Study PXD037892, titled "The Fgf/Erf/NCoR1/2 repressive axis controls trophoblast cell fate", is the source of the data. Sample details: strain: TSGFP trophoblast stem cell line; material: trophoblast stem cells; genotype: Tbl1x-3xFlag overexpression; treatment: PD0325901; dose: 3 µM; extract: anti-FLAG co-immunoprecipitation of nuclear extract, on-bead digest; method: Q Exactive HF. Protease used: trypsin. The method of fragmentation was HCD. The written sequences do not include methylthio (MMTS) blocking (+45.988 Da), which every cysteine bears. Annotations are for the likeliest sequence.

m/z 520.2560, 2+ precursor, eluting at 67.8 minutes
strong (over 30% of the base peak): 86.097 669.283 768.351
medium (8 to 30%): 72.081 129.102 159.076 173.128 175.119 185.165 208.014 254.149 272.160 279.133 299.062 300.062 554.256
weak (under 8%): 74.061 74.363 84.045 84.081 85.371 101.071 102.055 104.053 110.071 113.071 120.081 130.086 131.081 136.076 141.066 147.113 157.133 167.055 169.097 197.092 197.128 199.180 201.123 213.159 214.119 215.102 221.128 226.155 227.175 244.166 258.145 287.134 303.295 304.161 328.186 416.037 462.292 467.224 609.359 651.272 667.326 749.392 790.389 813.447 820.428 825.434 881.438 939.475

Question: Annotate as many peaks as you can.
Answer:
175.12  y1
304.16  y2
467.22  y3
554.26  y4
669.28  y5
768.35  y6
881.44  y7
159.08  b2
272.16  b3
287.13  y2-17
651.27  y5-18
141.07  b2-18
254.15  b3-18
131.08  a2
244.17  a3
173.13  int. SI-28
185.17  int. IV-28
201.12  int. SI
213.16  int. IV
215.10  int. VD
328.19  int. IVD
72.08  imm. V
84.05  imm. E-18
86.10  imm. L/I
102.06  imm. E
136.08  imm. Y

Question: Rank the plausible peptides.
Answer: ASIVDSYER, 99%

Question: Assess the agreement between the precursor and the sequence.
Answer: That is an error of -0.7 ppm, since the calculated m/z is 520.2564.

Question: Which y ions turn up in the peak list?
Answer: y1, y2, y3, y4, y5, y6 and y7.

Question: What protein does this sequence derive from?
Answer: Eukaryotic translation initiation factor 3 subunit F (Eif3f, Q9DCH4), residues 104 to 112.